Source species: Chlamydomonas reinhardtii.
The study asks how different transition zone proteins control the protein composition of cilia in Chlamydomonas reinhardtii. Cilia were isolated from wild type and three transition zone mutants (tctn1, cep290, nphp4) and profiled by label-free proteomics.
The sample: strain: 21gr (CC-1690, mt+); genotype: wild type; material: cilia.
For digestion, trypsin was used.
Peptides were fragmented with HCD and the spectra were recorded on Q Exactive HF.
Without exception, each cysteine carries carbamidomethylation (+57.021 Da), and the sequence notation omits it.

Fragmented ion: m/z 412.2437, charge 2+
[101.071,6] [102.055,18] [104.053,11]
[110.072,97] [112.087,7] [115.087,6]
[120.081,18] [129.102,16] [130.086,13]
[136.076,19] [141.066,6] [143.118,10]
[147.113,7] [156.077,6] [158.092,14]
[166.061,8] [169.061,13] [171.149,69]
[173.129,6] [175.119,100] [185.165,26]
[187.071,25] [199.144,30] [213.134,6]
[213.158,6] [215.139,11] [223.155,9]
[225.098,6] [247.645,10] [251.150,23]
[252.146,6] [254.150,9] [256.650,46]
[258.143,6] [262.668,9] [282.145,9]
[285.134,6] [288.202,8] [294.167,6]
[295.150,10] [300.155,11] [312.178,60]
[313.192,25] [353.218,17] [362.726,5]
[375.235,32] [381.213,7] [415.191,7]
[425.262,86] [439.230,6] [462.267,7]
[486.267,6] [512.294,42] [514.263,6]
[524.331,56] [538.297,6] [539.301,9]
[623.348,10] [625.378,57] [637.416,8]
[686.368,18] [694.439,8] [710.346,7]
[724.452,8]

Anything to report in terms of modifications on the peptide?
Negative.

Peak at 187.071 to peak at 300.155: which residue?
With a residue mass of 113.084, leucine or isoleucine (L/I) matches the gap of 113.084.

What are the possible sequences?
* EGLVIHR, probability 0.99

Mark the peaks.
y1 at 175.12, y2 at 312.18, y3 at 425.26, y4 at 524.33, y4^2+ at 262.67, y5 at 637.42, y6 at 694.44, b2 at 187.07, b3 at 300.16, y1-17 at 158.09, y2-18 at 294.17, y2-17 at 295.15, b2-18 at 169.06, b3-18 at 282.15, b4-18 at 381.21, a1 at 102.06, LV-28 internal at 185.17, LV internal at 213.16, IH-28 internal at 223.16, IH internal at 251.15, H immonium at 110.07, R-17 immonium at 112.09